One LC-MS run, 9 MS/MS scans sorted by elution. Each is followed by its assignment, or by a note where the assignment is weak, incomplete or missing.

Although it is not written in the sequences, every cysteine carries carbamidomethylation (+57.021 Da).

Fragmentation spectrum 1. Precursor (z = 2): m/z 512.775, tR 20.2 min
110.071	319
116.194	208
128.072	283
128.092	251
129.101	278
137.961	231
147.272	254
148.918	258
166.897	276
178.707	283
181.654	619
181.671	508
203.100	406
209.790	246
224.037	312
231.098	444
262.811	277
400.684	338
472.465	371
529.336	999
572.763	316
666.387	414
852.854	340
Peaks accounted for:
529.336  y5
666.387  y6 +H
231.098  b2 +TE
129.101  y1-H2O
203.100  a2
110.071  immonium H
What it could be: {"TEQHPLATK": "90%"}

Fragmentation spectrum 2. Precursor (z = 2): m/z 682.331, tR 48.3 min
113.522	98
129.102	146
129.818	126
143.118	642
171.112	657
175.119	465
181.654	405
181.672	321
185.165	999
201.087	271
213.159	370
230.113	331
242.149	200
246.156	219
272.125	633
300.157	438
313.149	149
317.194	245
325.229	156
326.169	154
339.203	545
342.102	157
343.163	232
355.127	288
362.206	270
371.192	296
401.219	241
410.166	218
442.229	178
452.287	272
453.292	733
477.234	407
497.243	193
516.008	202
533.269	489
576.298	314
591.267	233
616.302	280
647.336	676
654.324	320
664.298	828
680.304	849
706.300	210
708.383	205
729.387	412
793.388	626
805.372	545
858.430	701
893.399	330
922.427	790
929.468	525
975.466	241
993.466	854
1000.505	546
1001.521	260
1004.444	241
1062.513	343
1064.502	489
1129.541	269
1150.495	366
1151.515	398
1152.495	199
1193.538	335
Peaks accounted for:
175.119  y1 +R
246.156  y2 +A
317.194  y3 +A
533.269  y5 +SE
680.304  y6 +M[Oxidation]
793.388  y7 +L
922.427  y8 +E
993.466  y9 +A
497.243  y9^2+
1064.502  y10 +A
1193.538  y11 +E
171.112  b2 +VA
300.157  b3 +E
371.192  b4 +A
442.229  b5 +A
616.302  y6-CH4SO
729.387  y7-CH4SO
858.430  y8-CH4SO
929.468  y9-CH4SO
975.466  y9-H2O
1000.505  y10-CH4SO
143.118  a2
272.125  AEA internal
343.163  AEAA internal
What it could be: {"VAEAAELM[Oxidation]SEAAR": "99%"}
Likely interfering peptide: VIEQDMAVDSAGK (2+, m/z 681.83): b2 213.159, y4 362.206, y5 477.234, y6 576.298, y7 647.336, y9 893.399

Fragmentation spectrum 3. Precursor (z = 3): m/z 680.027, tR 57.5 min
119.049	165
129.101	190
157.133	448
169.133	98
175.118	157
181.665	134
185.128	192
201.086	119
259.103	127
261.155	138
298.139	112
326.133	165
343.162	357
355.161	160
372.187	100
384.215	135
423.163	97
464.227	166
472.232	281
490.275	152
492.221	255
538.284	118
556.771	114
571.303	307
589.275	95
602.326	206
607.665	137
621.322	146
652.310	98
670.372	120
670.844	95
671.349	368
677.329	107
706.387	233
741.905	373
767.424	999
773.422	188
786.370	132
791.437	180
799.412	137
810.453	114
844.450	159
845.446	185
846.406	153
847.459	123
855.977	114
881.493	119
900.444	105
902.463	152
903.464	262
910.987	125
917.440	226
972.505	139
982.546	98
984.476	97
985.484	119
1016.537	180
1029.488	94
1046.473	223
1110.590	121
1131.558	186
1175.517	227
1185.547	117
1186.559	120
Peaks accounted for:
175.118  y1 +R
810.453  y6
881.493  y7 +A
982.546  y8 +T
1110.590  y9 +Q
706.387  y12^2+ +STL
741.905  y13^2+ +A
791.437  y14^2+ +V
201.086  b2 +AE
910.987  y16-NH3^2+
What it could be: {"AEQQVASTLQTAHEQLKR": "90%"}

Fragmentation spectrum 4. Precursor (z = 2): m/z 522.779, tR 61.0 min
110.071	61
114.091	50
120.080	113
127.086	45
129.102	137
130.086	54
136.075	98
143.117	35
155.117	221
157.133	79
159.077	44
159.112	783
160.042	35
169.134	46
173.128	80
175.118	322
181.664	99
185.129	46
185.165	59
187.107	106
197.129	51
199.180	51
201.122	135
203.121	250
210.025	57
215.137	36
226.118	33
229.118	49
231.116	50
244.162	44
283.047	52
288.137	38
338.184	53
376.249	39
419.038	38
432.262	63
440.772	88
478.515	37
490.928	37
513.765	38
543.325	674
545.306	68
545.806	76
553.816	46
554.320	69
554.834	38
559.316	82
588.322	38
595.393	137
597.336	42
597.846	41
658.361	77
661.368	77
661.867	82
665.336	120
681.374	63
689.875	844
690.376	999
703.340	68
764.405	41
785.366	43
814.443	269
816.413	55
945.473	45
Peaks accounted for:
175.118  y1 +R
543.325  y5
814.443  y8 +GVD
945.473  y9 +M
231.116  b2 +VM
288.137  b3 +G
203.121  a2
What it could be: {"VMGVDPGLTR": "99%"}

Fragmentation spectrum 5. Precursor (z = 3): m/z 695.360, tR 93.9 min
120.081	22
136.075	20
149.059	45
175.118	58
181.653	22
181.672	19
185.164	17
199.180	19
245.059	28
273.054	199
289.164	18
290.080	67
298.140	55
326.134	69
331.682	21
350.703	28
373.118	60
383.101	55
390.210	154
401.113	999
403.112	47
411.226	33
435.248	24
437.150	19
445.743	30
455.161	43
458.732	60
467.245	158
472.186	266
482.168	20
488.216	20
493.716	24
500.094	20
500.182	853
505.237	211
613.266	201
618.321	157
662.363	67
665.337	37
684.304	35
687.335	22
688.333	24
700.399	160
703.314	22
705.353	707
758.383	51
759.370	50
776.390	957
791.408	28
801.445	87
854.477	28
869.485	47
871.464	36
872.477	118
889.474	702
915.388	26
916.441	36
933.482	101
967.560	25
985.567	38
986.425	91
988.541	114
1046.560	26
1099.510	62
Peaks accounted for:
175.118  y1 +R
700.399  y6
350.703  y6^2+
801.445  y7 +T
872.477  y8 +A
985.567  y9 +L
703.314  b7
915.388  b9 +PD
986.425  b10 +A
1099.510  b11 +I
854.477  y8-H2O
967.560  y9-H2O
What it could be: {"IGVACSDPDAILATPVETVR": "90%"}

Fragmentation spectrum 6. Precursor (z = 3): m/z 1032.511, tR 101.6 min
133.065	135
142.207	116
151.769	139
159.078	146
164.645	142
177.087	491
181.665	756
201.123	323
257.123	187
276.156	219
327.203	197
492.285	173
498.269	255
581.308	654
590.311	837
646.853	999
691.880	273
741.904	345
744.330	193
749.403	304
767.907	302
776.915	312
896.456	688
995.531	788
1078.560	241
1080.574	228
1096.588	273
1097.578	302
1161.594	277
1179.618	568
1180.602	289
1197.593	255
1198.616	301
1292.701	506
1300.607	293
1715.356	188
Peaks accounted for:
177.087  y2 +TG
276.156  y3 +V
492.285  b5
749.403  b7 +EQ
896.456  b8 +F
995.531  b9 +V
498.269  b9^2+
1096.588  b10 +T
741.904  b14^2+
1197.593  b23^2+
159.078  y2-H2O
1078.560  b10-H2O
1179.618  b11-H2O
1180.602  b11-NH3
590.311  b11-H2O^2+
1292.701  b12-H2O
646.853  b12-H2O^2+
776.915  b15-NH3^2+
201.123  VT internal
257.123  AAN internal
What it could be: {"AAVIHEQFVTTLATSASSYADTEAANAVVTG": "90%"}

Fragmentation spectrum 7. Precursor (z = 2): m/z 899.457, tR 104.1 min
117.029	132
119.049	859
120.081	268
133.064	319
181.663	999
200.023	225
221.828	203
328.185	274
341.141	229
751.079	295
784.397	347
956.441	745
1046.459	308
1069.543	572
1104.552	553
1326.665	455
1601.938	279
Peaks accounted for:
784.397  y6
956.441  y8 +GD
1069.543  y9 +L
1326.665  y12 +SGL
120.081  immonium F
What it could be: {"EALSASGLLGDAFYVER": "90%"}

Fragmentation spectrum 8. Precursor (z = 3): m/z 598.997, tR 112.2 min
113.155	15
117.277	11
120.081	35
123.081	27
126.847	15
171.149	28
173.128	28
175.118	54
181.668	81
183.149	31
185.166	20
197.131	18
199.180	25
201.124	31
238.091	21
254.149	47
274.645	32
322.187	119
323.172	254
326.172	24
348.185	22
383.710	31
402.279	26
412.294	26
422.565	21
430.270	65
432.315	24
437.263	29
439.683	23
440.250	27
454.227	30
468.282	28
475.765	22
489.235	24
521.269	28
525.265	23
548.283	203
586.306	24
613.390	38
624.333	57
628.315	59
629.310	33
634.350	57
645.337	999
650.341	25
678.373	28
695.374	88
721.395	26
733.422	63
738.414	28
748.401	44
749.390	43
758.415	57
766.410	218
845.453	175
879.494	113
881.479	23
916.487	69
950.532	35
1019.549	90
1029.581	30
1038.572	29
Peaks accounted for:
175.118  y1 +R
322.187  y2 +F
548.283  y4 +PE
274.645  y4^2+
645.337  y5 +P
323.172  y5^2+
758.415  y6 +L
845.453  y7 +S
916.487  y8 +A
1029.581  y9 +L
624.333  b6
695.374  b7 +A
766.410  b8 +A
879.494  b9 +L
950.532  b10 +A
628.315  y5-NH3
748.401  b8-H2O
749.390  b8-NH3
1019.549  b11-H2O
738.414  a8
173.128  SL-CO internal
201.124  SL internal
326.172  PDL internal
454.227  PDLQ internal
525.265  PDLQA internal
120.081  immonium F
What it could be: {"LGPDLQAALASLPPEFR": "99%"}

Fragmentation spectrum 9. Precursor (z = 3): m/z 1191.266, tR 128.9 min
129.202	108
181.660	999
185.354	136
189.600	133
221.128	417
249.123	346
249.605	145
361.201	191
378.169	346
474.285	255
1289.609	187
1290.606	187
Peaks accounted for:
361.201  y2 +WR
474.285  y3 +I
1289.609  y11
249.123  b2 +TF
378.169  b3 +E
221.128  a2
1290.606  y11 iso1
What it could be: {"TFEIPEDGVANIVDVATGEVLLTENVEAGDIWR": "60%"}

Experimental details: Species sampled: Mycobacterium tuberculosis H37Rv. Cleavage enzyme: trypsin. The mass spectrometer was Orbitrap Eclipse.